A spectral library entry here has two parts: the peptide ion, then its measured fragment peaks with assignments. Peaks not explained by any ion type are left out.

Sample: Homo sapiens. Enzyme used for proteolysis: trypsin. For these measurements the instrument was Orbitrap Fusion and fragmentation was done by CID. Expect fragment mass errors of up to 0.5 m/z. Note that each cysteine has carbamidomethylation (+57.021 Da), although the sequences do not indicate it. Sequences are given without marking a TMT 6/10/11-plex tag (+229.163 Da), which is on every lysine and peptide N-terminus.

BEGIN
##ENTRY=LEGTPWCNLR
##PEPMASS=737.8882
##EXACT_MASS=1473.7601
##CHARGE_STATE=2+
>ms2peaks
315.27 / 0.185 = a1
343.32 / 0.332 = b1
385.23 / 0.047 = y3-NH3
402.35 / 0.044 = y3
444.40 / 0.189 = a2
472.37 / 0.501 = b2
473.40 / 0.058 = b2 isotope
529.35 / 0.206 = b3
545.31 / 0.067 = y4-NH3
562.31 / 0.069 = y4
602.51 / 0.294 = a4
612.35 / 0.109 = b4-H2O
630.37 / 0.781 = b4
631.44 / 0.101 = b4 isotope
729.08 / 0.573 = prec-H2O 2+
828.43 / 0.121 = y6-NH3
845.61 / 0.827 = y6
913.27 / 0.277 = b6
914.45 / 0.075 = b6 isotope
1003.61 / 1.000 = y8
1132.25 / 0.597 = y9
1133.43 / 0.143 = y9 isotope
1300.43 / 0.204 = b9
1301.43 / 0.043 = b9 isotope
END
Certainty: firm

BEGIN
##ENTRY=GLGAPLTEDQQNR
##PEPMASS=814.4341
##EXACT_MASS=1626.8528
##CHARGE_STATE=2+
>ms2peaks
287.24 / 0.090 = b1
372.27 / 0.097 = a2
400.26 / 0.143 = b2
457.31 / 0.289 = b3
458.25 / 0.041 = b3 isotope
500.38 / 0.198 = a4
527.30 / 0.153 = y4-H2O
528.33 / 0.590 = b4
529.26 / 0.047 = b4 isotope
545.30 / 0.684 = y4
546.26 / 0.074 = y4 isotope
625.31 / 0.041 = b5
660.24 / 0.170 = y5
661.37 / 0.047 = y5 isotope
710.42 / 0.052 = a6
738.37 / 0.139 = b6
739.56 / 0.075 = b6 isotope
772.33 / 0.058 = y6-NH3
805.62 / 0.438 = prec-H2O 2+
839.63 / 0.071 = b7
890.32 / 0.120 = y7
968.49 / 0.212 = b8
1083.58 / 1.000 = b9
1100.43 / 0.830 = y9
1171.60 / 0.091 = y10
1453.68 / 0.071 = b12
END
Certainty: firm

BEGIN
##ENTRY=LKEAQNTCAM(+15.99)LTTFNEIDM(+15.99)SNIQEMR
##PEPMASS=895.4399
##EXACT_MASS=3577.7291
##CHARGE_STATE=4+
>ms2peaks
306.17 / 0.157 = y2
435.24 / 0.247 = y3
563.27 / 0.586 = y4
564.23 / 0.154 = y4 isotope
622.59 / 0.115 = b7 2+
676.35 / 0.179 = y5
702.63 / 0.146 = b8 2+
738.04 / 0.274 = b9 2+
790.27 / 0.286 = y6
811.51 / 0.480 = b3-H2O or b10 2+
868.46 / 1.000 = b11 2+
877.60 / 0.639 = y7
960.09 / 0.424 = b13-H2O 2+
969.49 / 0.346 = b13 2+
1042.91 / 0.711 = b14 2+
1099.44 / 0.261 = b15 2+
1164.35 / 0.791 = b16 2+
1220.86 / 0.657 = b17 2+
END
Certainty: firm

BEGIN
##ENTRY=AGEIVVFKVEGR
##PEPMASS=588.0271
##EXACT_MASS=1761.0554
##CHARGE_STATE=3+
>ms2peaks
232.16 / 0.152 = y2
460.23 / 0.029 = y4
482.92 / 0.046 = y6 2+
487.25 / 0.101 = b3
488.23 / 0.020 = b3 isotope
532.54 / 0.049 = y7 2+
600.34 / 0.107 = b4
601.51 / 0.023 = b4 isotope
638.47 / 0.164 = y9 2+
652.02 / 0.209 = b8 2+
699.39 / 0.115 = b5
700.50 / 0.021 = b5 isotope
701.55 / 0.150 = b9 2+
731.53 / 0.123 = y11 2+
766.32 / 1.000 = b10 2+
794.27 / 0.247 = b11 2+
798.38 / 0.045 = b6
964.49 / 0.041 = y6
END
Certainty: firm